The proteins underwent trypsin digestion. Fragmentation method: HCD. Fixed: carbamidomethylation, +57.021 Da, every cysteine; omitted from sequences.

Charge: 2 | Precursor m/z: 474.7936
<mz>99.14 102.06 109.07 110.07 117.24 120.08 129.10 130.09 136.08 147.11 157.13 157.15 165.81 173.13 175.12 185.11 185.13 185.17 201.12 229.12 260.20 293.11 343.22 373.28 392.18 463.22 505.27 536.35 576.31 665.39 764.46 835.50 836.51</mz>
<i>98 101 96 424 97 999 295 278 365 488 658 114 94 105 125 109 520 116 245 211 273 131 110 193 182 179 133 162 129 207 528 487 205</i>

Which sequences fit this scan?
1. IAVEYLLK (99%)

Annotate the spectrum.
imm(E) 102.06, y1-H2O 129.10, y1-NH3 130.09, imm(Y) 136.08, y1 147.11, a2 157.13, b2 185.13, int. VE-CO 201.12, int. VE 229.12, y2 260.20, int. EY 293.11, y3 373.28, int. VEY 392.18, int. AVEY 463.22, int. VEYL 505.27, y4 536.35, b5 576.31, y5 665.39, y6 764.46, y7 835.50